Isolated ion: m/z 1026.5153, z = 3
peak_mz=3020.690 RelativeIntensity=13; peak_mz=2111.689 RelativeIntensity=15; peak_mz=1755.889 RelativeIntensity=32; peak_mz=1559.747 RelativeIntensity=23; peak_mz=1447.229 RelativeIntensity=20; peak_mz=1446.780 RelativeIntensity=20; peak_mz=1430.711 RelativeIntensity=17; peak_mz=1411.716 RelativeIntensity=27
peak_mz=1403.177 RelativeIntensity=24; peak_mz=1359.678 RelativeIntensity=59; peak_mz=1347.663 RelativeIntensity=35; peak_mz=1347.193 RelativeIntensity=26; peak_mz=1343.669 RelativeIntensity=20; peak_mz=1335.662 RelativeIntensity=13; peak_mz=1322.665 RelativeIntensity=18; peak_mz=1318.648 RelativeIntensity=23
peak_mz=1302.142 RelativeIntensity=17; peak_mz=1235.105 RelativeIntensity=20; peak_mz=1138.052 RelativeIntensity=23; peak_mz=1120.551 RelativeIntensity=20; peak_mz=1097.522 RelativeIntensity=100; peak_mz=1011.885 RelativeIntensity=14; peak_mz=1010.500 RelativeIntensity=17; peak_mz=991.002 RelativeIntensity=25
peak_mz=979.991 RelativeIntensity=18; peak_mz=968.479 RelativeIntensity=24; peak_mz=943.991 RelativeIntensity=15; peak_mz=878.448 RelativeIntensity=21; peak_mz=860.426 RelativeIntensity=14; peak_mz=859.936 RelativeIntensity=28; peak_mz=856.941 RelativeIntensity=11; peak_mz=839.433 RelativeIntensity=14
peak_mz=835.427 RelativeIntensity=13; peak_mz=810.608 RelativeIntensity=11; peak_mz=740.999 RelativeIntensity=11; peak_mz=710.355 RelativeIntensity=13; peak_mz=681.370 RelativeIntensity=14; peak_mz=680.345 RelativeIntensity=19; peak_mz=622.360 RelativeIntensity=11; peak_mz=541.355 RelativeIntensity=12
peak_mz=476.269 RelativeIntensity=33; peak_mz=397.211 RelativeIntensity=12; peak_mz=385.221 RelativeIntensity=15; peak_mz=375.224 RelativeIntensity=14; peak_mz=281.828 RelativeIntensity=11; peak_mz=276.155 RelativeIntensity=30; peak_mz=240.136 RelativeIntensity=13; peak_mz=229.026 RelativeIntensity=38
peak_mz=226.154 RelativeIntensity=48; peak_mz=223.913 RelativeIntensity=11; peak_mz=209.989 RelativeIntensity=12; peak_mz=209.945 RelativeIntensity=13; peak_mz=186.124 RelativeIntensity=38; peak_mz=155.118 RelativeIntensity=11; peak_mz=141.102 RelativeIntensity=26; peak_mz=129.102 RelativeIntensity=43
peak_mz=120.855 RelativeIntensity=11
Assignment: (cam)-KAQGPAASAEEPKPVEAPAANSDQTVTVKE
Match probability: 70%
Could also be: K(cam)AQGPAASAEEPKPVEAPAANSDQTVTVKE, 15%
These differ only in where the modification sits.
Protein match: Brain acid soluble protein 1 (BASP1, P80723); Location: 198-227; Organism: Homo sapiens; Precursor neutral mass: 3076.524 Da
Assigned peaks (best match):
y2	276.155
y3	375.224
y4	476.269
y10	1120.551
y13	1359.678
y13²⁺	680.345
y14	1430.711
y15	1559.747
y17	1755.889
y17²⁺	878.448
y19²⁺	991.002
y26²⁺	1318.648
y27²⁺	1347.193
b1	186.124
b3	385.221
b7	681.370
b9	839.433
b10	968.479
b11	1097.522
b13	1322.665
b14²⁺	710.355
b17²⁺	859.936
b19²⁺	943.991
b2-NH3	240.136
b27-NH3²⁺	1343.669
internal PK	226.154
internal PVEA	397.211
internal PKPVEA	622.360

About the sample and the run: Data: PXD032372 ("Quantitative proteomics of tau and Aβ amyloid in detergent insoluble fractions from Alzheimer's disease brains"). The sample is from Homo sapiens. Digestion was done with Lys-N. Acquisition: HCD on Orbitrap Eclipse.